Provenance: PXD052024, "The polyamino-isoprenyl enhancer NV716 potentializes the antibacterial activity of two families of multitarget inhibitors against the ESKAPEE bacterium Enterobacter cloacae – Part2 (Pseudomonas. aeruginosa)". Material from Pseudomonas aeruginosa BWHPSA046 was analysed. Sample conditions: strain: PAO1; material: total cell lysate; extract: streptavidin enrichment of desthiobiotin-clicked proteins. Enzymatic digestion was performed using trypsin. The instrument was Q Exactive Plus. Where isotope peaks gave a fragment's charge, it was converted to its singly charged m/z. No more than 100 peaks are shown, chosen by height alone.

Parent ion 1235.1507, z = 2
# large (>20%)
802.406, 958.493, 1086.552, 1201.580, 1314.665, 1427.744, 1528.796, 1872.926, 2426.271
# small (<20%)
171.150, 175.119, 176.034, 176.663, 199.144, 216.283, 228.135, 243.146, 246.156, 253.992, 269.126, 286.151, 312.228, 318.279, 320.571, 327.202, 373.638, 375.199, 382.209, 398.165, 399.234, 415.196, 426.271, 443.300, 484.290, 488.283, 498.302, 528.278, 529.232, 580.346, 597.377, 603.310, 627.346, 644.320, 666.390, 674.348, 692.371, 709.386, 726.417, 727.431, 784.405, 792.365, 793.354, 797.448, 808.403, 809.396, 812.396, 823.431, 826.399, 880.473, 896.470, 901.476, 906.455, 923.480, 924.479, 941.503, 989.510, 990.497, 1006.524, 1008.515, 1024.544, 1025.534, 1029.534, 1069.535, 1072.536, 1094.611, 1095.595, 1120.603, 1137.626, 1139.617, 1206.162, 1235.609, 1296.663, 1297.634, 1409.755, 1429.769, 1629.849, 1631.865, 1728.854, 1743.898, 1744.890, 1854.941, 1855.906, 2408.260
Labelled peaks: y1 +R = 175.12 | y2 +A = 246.16 | y3 +E = 375.20 | y4 +I = 488.28 | y5 +D = 603.31 | y6 +A = 674.35 | y7 +Q = 802.41 | y8 +V = 901.48 | y9 +G = 958.49 | y10 +A = 1029.53 | y11 +G = 1086.55 | y12 +D = 1201.58 | y13 +I = 1314.67 | y14 +I = 1427.74 | y15 +T = 1528.80 | y16 +T = 1629.85 | y17 +N = 1743.90 | y18 +E = 1872.93 | b2 +VV = 199.14 | b3 +I = 312.23 | b4 +N = 426.27 | b5 +K(+43.01) = 597.38 | b6 +E = 726.42 | b8 +NT = 941.50 | b12^2 = 692.37 | y7-H2O = 784.41 | y11-NH3 = 1069.54 | y13-H2O = 1296.66 | y13-NH3 = 1297.63 | y14-H2O = 1409.76 | y18-H2O = 1854.94 | y18-NH3 = 1855.91 | b5-NH3 = 580.35 | b6-NH3 = 709.39 | b7-NH3 = 823.43 | b8-NH3 = 924.48 | b9-H2O = 1024.54 | b9-NH3 = 1025.53 | b10-H2O = 1137.63 | a2 = 171.15 | int(IN) = 228.14 | int(NK(+43.01)) = 286.15 | int(VIN) = 327.20 | int(INK(+43.01)) = 399.23 | int(NK(+43.01)E) = 415.20 | int(VINK(+43.01)) = 498.30 | int(INK(+43.01)E) = 528.28 | y17 iso1 = 1744.89
Likeliest peptide: VVINK(+43.01)ENTTIIDGAGVQADIEAR, probability 90%
Error: -0.1 ppm; Share of listed intensity explained: 85%; Backbone bonds with an ion: 21 of 22; From protein: Chaperonin GroEL (groEL, P30718); Organism: Pseudomonas aeruginosa